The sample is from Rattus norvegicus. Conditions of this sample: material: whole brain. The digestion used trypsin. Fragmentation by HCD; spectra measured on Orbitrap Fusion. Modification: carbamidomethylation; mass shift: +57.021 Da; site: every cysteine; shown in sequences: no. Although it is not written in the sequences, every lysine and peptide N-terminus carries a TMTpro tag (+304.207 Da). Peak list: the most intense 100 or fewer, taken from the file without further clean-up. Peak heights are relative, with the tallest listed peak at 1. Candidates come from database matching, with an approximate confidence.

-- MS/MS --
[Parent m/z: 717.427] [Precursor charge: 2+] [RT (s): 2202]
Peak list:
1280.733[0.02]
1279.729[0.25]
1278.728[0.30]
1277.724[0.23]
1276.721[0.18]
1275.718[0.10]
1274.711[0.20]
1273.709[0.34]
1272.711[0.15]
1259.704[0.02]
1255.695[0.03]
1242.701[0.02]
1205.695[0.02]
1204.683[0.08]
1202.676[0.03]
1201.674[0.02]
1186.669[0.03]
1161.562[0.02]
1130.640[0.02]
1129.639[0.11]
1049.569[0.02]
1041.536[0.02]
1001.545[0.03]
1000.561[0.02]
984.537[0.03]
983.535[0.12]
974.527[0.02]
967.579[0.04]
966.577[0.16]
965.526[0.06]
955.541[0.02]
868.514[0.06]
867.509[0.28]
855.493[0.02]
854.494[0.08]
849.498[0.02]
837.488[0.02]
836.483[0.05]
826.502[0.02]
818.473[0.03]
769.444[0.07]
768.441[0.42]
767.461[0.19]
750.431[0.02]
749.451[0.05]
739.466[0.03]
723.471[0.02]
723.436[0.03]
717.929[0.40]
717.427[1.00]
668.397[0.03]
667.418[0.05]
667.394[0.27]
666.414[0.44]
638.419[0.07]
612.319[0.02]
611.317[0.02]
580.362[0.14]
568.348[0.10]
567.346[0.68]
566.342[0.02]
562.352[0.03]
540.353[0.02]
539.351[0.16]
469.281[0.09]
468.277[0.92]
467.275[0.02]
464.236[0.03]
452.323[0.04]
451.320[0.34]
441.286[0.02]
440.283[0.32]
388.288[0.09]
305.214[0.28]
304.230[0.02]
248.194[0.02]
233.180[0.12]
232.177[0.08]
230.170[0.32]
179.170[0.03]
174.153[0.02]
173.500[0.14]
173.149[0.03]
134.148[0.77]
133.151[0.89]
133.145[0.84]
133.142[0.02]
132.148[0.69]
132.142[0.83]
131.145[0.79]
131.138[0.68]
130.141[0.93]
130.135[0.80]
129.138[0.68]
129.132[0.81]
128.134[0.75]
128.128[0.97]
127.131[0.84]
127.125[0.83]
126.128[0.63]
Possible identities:
1) YVVTSEK [0.99]
Molecular formula: C53[13C]14H110N10[15N]4O19; Calculated mass: 1432.8423 Da; Matched intensity: 86%; Observed mass: 1432.839 Da
Marked peaks: 451.320 (y1), 580.362 (y2), 667.394 (y3), 768.441 (y4), 867.509 (y5), 966.577 (y6), 468.277 (b1), 567.346 (b2), 666.414 (b3), 767.461 (b4), 854.494 (b5), 983.535 (b6), 562.352 (y2-H2O), 750.431 (y4-H2O), 849.498 (y5-H2O), 749.451 (b4-H2O), 836.483 (b5-H2O), 965.526 (b6-H2O), 440.283 (a1), 539.351 (a2), 638.419 (a3), 739.466 (a4), 826.502 (a5), 955.541 (a6), 717.427 (prec²⁺), 305.214 (intact tag), 126.128 (tag reporter), 127.125 (tag reporter), 127.131 (tag reporter), 128.128 (tag reporter), 128.134 (tag reporter), 129.132 (tag reporter), 129.138 (tag reporter), 130.135 (tag reporter), 130.141 (tag reporter), 131.138 (tag reporter), 131.145 (tag reporter), 132.142 (tag reporter), 132.148 (tag reporter), 133.142 (tag reporter), 133.145 (tag reporter), 133.151 (tag reporter), 134.148 (tag reporter), 441.286 (a1+i), 452.323 (y1+i), 469.281 (b1+i), 540.353 (a2+i), 568.348 (b2+i), 667.418 (b3+i), 668.397 (y3+i), 717.929 (prec²⁺+i), 769.444 (y4+i), 837.488 (b5-H2O+i), 855.493 (b5+i), 868.514 (y5+i), 967.579 (y6+i), 984.537 (b6+i)